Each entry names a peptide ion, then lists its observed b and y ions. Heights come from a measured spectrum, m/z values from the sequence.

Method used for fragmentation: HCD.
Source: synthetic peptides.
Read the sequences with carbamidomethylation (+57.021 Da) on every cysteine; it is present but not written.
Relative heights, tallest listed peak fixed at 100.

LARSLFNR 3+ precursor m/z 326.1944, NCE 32
<pre>
175.119 | 87 "y1"
289.162 | 28 "y2"
341.230 | 100 "b3"
396.727 | 9 "y6++"
428.262 | 28 "b4"
432.246 | 94 "y7++"
436.230 | 41 "y3"
541.346 | 14 "b5"
549.314 | 13 "y4"
636.346 | 42 "y5"
</pre>

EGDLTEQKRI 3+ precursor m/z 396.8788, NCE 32
<pre>
132.102 | 6 "y1"
187.071 | 2 "b2"
272.682 | 6 "y4++"
288.203 | 18 "y2"
337.203 | 9 "y5++"
387.727 | 100 "y6++"
416.298 | 26 "y3"
444.269 | 26 "y7++"
501.783 | 12 "y8++"
530.293 | 12 "y9++"
544.357 | 71 "y4"
673.399 | 50 "y5"
774.447 | 50 "y6"
887.531 | 4 "y7"
</pre>

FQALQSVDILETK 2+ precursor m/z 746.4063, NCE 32
<pre>
147.113 | 5 "y1"
248.160 | 17 "y2"
276.134 | 100 "b2"
347.171 | 78 "b3"
377.203 | 11 "y3"
460.255 | 8 "b4"
490.287 | 22 "y4"
588.314 | 2 "b5"
603.371 | 16 "y5"
718.398 | 18 "y6"
817.467 | 10 "y7"
904.499 | 38 "y8"
1032.557 | 25 "y9"
1145.641 | 25 "y10"
1216.678 | 47 "y11"
</pre>

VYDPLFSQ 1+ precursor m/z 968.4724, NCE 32
<pre>
147.076 | 41 "y1"
234.108 | 37 "y2"
263.139 | 15 "b2"
378.166 | 61 "b3"
381.177 | 44 "y3"
475.219 | 40 "b4"
494.261 | 5 "y4"
588.303 | 43 "b5"
591.314 | 100 "y5"
706.341 | 8 "y6"
735.371 | 30 "b6"
822.403 | 7 "b7"
</pre>

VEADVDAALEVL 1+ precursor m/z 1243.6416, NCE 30
<pre>
229.118 | 42 "b2"
300.155 | 24 "b3"
415.182 | 100 "b4"
514.251 | 39 "b5"
629.278 | 48 "b6"
700.315 | 62 "b7"
771.352 | 84 "b8"
884.436 | 39 "b9"
1013.479 | 27 "b10"
</pre>

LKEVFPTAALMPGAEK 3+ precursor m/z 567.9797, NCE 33
<pre>
147.113 | 4 "y1"
242.186 | 4 "b2"
251.137 | 9 "y5++"
276.155 | 3 "y2"
316.657 | 2 "y6++"
347.193 | 3 "y3"
357.713 | 2 "b6++"
371.229 | 2 "b3"
404.214 | 7 "y4"
408.237 | 2 "b7++"
443.755 | 3 "b8++"
470.297 | 3 "b4"
479.274 | 4 "b9++"
501.267 | 100 "y5"
543.287 | 3 "y11++"
601.336 | 1 "b11++"
617.366 | 11 "b5"
632.307 | 36 "y6"
745.391 | 17 "y7"
815.466 | 3 "b7"
816.428 | 14 "y8"
886.503 | 7 "b8"
887.466 | 11 "y9"
957.540 | 13 "b9"
988.513 | 3 "y10"
1070.625 | 5 "b10"
</pre>